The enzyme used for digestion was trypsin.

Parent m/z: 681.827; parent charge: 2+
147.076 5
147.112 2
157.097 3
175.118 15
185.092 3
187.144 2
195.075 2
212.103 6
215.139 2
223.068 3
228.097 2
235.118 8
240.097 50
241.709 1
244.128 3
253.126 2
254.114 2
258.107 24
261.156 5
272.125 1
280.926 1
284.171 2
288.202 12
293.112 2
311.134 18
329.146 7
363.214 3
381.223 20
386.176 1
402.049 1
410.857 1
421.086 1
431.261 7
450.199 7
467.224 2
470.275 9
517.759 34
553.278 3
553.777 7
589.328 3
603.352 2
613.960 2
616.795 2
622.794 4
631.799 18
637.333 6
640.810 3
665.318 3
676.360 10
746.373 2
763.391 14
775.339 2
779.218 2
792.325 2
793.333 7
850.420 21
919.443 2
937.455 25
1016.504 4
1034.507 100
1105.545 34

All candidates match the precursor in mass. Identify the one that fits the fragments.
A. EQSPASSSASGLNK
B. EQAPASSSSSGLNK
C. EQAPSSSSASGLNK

Option C, EQAPSSSSASGLNK. Counting the matched b and y ions gives 10 for A, 10 for B and 14 for C.

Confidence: confident
Labelled peaks: 147.112: y1, 157.097: int PS-CO, 185.092: int PS, 240.097: b2-H2O, 244.128: y2-NH3, 254.114: int PSS-H2O, 258.107: b2, 261.156: y2, 272.125: int PSS, 311.134: b3-H2O, 329.146: b3, 431.261: y4, 517.759: y11^2, 553.278: y12^2, 589.328: y6, 676.360: y7, 746.373: y8-NH3, 763.391: y8, 850.420: y9, 919.443: y10-H2O, 937.455: y10, 1016.504: y11-H2O, 1034.507: y11, 1105.545: y12